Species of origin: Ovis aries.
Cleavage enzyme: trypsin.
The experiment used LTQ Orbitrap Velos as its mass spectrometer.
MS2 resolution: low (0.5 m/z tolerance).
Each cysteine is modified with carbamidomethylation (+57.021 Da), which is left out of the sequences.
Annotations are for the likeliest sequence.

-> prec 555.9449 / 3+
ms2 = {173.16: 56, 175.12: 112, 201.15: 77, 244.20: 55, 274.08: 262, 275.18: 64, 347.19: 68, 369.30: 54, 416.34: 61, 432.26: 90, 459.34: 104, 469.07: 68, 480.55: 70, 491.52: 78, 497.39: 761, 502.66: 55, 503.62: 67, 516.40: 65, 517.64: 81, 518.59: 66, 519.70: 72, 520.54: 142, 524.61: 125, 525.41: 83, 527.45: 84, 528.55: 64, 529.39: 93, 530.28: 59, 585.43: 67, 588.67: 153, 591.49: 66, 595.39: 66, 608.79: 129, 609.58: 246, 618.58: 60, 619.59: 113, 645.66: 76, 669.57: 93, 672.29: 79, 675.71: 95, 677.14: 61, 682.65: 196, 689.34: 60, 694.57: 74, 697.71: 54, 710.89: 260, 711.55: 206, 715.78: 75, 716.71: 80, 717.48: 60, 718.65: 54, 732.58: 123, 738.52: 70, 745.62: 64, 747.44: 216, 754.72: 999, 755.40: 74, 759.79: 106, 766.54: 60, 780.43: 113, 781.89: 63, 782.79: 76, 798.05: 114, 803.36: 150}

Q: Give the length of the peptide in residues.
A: 16 residues in total.

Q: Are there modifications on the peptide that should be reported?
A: No, none to report.

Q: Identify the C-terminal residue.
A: Lysine (K).

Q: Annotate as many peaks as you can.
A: 516.40 (y9²⁺), 608.79 (y11²⁺ +NA), 710.89 (y13²⁺ +GF), 754.72 (y14²⁺ +S), 798.05 (y15²⁺ +S), 497.39 (y14-H2O³⁺), 432.26 (b5-H2O), 682.65 (y12²⁺ or b14²⁺)

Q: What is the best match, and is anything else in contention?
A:
1. ASSGFNAAEDAQTLRK - 0.99

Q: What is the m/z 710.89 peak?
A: At m/z 710.89 the ion is y13²⁺, which denotes the last 13 residues (GFNAAEDAQTLRK), charge 2+.

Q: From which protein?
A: Annexin A4 (ANXA4, A0AC11B1F6), residues 24 to 39 (shared; other genes: 1).

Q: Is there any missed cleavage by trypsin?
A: 1 in total, after R15.